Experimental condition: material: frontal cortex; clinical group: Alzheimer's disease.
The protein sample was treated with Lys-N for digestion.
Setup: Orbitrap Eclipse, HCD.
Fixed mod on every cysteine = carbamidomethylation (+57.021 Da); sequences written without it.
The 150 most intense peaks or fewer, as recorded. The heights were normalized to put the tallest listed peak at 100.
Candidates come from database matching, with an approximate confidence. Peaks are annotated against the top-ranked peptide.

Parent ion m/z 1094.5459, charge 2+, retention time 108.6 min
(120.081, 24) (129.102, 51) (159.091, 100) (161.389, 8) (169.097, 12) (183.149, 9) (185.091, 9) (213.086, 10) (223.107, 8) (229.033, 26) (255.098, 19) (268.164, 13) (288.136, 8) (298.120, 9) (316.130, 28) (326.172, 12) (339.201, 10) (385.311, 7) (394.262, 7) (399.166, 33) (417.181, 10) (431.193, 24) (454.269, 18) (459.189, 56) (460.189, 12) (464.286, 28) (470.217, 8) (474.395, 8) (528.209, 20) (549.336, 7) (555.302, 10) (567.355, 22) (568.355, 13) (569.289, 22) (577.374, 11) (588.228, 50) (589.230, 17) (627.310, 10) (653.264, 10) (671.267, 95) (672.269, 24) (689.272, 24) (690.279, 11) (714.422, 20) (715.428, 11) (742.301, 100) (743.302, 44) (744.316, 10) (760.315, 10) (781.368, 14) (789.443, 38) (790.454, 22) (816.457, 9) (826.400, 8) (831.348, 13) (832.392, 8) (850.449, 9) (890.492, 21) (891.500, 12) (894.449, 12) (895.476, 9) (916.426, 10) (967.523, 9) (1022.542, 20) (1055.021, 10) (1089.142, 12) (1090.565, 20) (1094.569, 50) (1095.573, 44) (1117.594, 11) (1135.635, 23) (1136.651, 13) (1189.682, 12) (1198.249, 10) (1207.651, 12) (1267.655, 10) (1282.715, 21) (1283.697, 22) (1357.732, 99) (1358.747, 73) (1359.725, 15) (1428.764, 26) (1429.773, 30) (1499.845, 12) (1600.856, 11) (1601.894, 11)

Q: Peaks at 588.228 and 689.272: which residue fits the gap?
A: The spacing of 101.044 matches threonine (T), whose residue mass is 101.048.

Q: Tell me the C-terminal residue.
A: That is glycine (G).

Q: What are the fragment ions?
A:
mz,ion
223.107,y2
464.286,y4
577.374,y5
789.443,y7
890.492,y8
1090.565,y10
1357.732,y13
1428.764,y14
1600.856,y16
459.189,b3
588.228,b4
689.272,b5
760.315,b6
831.348,b7
255.098,b2-H2O
671.267,b5-H2O
742.301,b6-H2O
431.193,a3
169.097,int(AP)
185.091,int(PD-CO)
213.086,int(PD)
268.164,int(PAV)
288.136,int(EW-CO)
298.120,int(EW-H2O)
316.130,int(EW)
326.172,int(PDI)
339.201,int(APAV)
569.289,int(PAVAET)
120.081,imm. F
159.091,imm. W
460.189,b3 iso1
589.230,b4 iso1
672.269,b5-H2O iso1
690.279,b5 iso1
743.302,b6-H2O iso1
891.500,y8 iso1
1429.773,y14 iso1

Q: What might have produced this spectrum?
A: (ac)-TEWETAAPAVAETPDIKLFG
Assignment confidence: very high

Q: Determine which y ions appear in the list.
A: y2, y4, y5, y7, y8, y10, y13, y14 and y16.